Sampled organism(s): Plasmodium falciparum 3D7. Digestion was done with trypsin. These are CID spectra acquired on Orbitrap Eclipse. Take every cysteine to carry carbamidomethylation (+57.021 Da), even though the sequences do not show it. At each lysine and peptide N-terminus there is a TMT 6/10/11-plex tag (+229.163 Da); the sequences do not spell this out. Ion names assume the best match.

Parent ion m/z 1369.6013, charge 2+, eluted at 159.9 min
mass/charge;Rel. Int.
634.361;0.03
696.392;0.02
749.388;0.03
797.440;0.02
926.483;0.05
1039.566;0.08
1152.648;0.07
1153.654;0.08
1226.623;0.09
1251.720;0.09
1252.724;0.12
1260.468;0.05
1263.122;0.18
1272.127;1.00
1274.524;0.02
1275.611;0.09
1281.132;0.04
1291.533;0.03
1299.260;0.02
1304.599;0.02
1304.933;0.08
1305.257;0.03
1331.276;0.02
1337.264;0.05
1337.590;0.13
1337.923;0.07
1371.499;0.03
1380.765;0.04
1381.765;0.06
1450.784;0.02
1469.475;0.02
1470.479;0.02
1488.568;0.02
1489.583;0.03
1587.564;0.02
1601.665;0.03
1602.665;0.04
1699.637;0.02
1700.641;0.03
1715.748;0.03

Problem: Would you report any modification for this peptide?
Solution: Yes, it bears phosphorylation on S11 and phosphorylation on S13.

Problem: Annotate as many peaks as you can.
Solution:
634.361,y3
696.392,b4
749.388,y4
797.440,b5
926.483,b6
1039.566,b7
1152.648,b8
1153.654,b8+i
1251.720,b9
1252.724,b9+i
1260.468,y8-H3PO4
1380.765,b10
1381.765,b10+i
1469.475,y9-H2O
1470.479,y9-H2O+i
1488.568,y10-H3PO4
1489.583,y10-H3PO4+i
1601.665,y11-H3PO4
1602.665,y11-H3PO4+i
1699.637,y11
1700.641,y11+i

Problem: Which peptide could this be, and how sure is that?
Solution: FYGVTEILVES[Phospho]CS[Phospho]DDEEK
Estimated confidence: 0.99